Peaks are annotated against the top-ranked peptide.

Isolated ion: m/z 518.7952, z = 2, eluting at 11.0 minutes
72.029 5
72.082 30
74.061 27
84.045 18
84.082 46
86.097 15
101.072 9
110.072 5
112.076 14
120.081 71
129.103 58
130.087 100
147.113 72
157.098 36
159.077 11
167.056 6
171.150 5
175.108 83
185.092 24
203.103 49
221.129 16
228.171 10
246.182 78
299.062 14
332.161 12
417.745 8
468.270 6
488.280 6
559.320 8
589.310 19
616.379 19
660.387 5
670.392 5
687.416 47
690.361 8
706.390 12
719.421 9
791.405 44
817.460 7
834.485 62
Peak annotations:
72.082 → immonium V
74.061 → a1
84.082 → immonium K-17
120.081 → immonium F
129.103 → y1-18
130.087 → y1-17
147.113 → y1
175.108 → a2
185.092 → b2-18
203.103 → b2
228.171 → y2-18
246.182 → y2
332.161 → b3-18
417.745 → y7^2
468.270 → y8^2
616.379 → y5
670.392 → y6-17
687.416 → y6
791.405 → b7
817.460 → y7-17
834.485 → y7
Assignment: TTFAVRDVK
Est. probability: 99%
Modifications: none | Chemical formula: C46H77N13O14 | Monoisotopic mass: 1035.5713 Da | Error: +4.4 ppm | Taxon: Nitrospira moscoviensis

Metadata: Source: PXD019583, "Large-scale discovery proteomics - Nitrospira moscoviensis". The biological source of the sample is Nitrospira moscoviensis. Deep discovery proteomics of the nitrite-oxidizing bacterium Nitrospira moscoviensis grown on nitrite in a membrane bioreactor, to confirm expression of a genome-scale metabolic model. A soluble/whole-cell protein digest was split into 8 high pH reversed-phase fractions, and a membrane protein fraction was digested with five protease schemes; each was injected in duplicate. Recorded for this sample: strain: M-1; genome: NZ_CP011801.1; material: cells; medium: NOB mineral salts medium with nitrite; setting: membrane bioreactor, steady state; extract: membrane protein fraction (DDM solubilised). Proteolytic enzyme: trypsin. MS instrument: Q Exactive.